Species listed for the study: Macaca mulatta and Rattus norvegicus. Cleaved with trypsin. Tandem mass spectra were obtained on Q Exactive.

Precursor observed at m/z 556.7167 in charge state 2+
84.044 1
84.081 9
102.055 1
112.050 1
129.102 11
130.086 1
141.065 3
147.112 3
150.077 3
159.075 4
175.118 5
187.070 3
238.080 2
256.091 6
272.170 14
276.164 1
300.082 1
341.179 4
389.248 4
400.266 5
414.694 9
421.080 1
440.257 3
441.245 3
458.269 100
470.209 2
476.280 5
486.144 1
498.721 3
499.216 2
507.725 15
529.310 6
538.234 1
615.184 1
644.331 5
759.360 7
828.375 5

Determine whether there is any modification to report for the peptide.
Yes, the peptide is modified: phosphorylation on S3.

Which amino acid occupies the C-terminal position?
Arginine, symbol R.

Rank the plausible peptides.
GES(ph)DDEKPR
Confidence: very high

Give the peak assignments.
84.044 immonium E-18, 84.081 immonium K-17, 102.055 immonium E, 159.075 a2, 175.118 y1, 187.070 b2, 256.091 b3-98, 272.170 y2, 400.266 y3, 414.694 y7-98(2+), 486.144 b5-98, 507.725 precursor-98(2+), 529.310 y4, 615.184 b6-98, 644.331 y5, 759.360 y6, 828.375 y7-98